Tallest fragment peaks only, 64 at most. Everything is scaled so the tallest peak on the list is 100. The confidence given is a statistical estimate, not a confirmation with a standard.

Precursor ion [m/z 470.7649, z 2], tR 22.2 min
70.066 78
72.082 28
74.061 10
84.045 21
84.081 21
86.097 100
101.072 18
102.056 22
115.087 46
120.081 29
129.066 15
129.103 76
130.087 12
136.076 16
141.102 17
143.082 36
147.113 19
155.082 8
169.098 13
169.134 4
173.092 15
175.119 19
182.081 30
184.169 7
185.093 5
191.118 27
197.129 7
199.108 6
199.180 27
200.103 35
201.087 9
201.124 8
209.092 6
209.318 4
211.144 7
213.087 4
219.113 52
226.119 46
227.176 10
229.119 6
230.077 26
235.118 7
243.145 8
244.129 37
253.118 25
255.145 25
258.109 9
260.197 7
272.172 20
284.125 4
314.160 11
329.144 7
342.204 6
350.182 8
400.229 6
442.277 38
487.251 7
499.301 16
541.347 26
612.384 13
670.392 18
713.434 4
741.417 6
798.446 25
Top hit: AAGAEVGLPR
Conf.: firm, 99%
Elemental formula: C40H69N13O13 | Bonds covered: 7 of 9 | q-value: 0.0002 | Measured neutral mass: 939.515 Da | Residues whose order the peaks leave open: G7-L8
Interpreted peaks:
70.066 → immonium P
72.082 → immonium V
84.045 → immonium E-H2O
86.097 → immonium L/I
102.056 → immonium E
115.087 → a2+
143.082 → b2+
175.119 → y1+
200.103 → b3+
255.145 → y2-NH3+
258.109 → internal GAE
272.172 → y2+
329.144 → internal AGAE
442.277 → y4+
541.347 → y5+
670.392 → y6+
798.446 → y8+

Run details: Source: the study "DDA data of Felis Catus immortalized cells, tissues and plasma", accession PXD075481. organism=Felis catus. Protein cleavage by trypsin. Spectra from Q Exactive HF, fragmentation method HCD.